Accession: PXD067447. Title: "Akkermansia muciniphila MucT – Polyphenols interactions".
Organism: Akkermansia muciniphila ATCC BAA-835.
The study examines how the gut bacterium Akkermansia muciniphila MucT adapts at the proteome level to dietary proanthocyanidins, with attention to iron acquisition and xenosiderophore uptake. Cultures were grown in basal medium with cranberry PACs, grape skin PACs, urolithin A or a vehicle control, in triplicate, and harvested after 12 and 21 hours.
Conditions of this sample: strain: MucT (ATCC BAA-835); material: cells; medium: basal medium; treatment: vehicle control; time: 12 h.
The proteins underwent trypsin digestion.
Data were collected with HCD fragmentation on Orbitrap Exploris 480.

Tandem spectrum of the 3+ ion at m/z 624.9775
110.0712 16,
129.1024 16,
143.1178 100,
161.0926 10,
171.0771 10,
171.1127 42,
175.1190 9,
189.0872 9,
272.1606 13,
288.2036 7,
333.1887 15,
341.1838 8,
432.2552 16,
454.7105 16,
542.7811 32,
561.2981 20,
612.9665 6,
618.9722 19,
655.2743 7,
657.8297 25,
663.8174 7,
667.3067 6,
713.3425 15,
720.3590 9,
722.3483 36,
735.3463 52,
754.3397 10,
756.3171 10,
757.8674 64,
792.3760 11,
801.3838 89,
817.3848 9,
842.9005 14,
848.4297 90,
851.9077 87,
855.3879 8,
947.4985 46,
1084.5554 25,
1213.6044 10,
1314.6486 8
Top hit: GLTSAETEHVLC(+71.04)EVSAR [0.90]
Chemical formula: C77H129N23O29S
Matched intensity: 91%
Bond coverage: 14 of 16
From protein: Non-specific serine/threonine protein kinase (Amuc_1769, B2UMN1)
Species: Akkermansia muciniphila
Observed mass: 1871.911 Da
Residues the ladder does not order: G1-L2, S15-A16
Peak assignments: y1 (175.1190); y3 (333.1887); y4 (432.2552); y5 (561.2981); y6 (735.3463); y7 (848.4297); y8 (947.4985); y9 (1084.5554); y9^2 (542.7811); y10 (1213.6044); y11 (1314.6486); y11^2 (657.8297); y12^2 (722.3483); y13^2 (757.8674); y14^2 (801.3838); y15^2 (851.9077); b2 (171.1127); b3 (272.1606); y12-H2O^2 (713.3425); y14-H2O^2 (792.3760); y15-H2O^2 (842.9005); b4-H2O (341.1838); b9-H2O^2 (454.7105); a2 (143.1178); parent-H2O^3 (618.9722); internal TS-CO (161.0926); internal TS-H2O (171.0771); internal TS (189.0872); immonium H (110.0712)